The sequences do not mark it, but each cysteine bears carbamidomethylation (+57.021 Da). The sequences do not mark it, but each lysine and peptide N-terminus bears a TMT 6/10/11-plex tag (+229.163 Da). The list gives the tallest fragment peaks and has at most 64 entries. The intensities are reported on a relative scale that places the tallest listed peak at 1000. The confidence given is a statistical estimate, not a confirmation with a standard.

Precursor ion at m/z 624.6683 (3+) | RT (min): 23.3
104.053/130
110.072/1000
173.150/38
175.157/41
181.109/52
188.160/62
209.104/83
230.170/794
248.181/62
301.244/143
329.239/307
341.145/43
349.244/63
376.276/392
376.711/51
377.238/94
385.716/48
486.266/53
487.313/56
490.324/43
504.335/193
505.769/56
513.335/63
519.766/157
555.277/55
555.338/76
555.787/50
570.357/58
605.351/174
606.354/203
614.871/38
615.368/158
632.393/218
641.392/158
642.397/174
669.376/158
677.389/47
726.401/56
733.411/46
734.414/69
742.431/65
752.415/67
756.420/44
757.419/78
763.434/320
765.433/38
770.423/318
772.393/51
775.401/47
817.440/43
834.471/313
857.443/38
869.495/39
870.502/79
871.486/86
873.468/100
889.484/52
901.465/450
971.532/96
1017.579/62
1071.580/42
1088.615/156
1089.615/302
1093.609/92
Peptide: VPENTMHAMQQK
Certainty: firm, 99%
Mods: only the fixed ones; Theoretical neutral mass: 1870.9799 Da; Intensity explained: 66%; Cleavages seen: 10 of 11; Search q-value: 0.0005; Protein match: Alpha-actinin-1 (ACTN1, P12814); Precursor neutral mass: 1870.983 Da; Order not fixed by the main ion series: P2-E3
Explained peaks:
104.053/130 imm M
110.072/1000 imm H
173.150/38 none
175.157/41 none
181.109/52 internal HA-CO
188.160/62 none
209.104/83 internal HA
230.170/794 cleaved tag
248.181/62 none
301.244/143 a1
329.239/307 b1
341.145/43 internal PEN
349.244/63 none
376.276/392 y1
376.711/51 none
377.238/94 none
385.716/48 none
486.266/53 y6^2
487.313/56 y2-NH3
490.324/43 none
504.335/193 y2
505.769/56 none
513.335/63 none
519.766/157 b7^2
555.277/55 none
555.338/76 b3
555.787/50 none
570.357/58 none
605.351/174 none
606.354/203 none
614.871/38 none
615.368/158 y3-NH3
632.393/218 y3
641.392/158 none
642.397/174 none
669.376/158 b4
677.389/47 none
726.401/56 none
733.411/46 none
734.414/69 none
742.431/65 a5
752.415/67 b5-H2O
756.420/44 none
757.419/78 none
763.434/320 y4
765.433/38 none
770.423/318 b5
772.393/51 none
775.401/47 none
817.440/43 y5-NH3
834.471/313 y5
857.443/38 none
869.495/39 none
870.502/79 none
871.486/86 none
873.468/100 a6
889.484/52 none
901.465/450 b6
971.532/96 y6
1017.579/62 none
1071.580/42 none
1088.615/156 none
1089.615/302 none
1093.609/92 none
Another precursor seems to contribute: FLDAGHK (2+, m/z 623.37): b2 490.32, y2 513.34, y3 570.36, b3 605.35, y4 641.39, b5 733.41, y5 756.42

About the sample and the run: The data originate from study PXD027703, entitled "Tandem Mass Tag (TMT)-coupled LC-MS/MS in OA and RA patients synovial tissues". organism=Homo sapiens. Sample details: run type: fraction series; material: synovial tissue; mixed groups: rheumatoid arthritis pools and osteoarthritis pools; extract: high pH reversed-phase peptide fraction. The enzyme used for digestion was trypsin. Instrument: Q Exactive (fragmentation by HCD).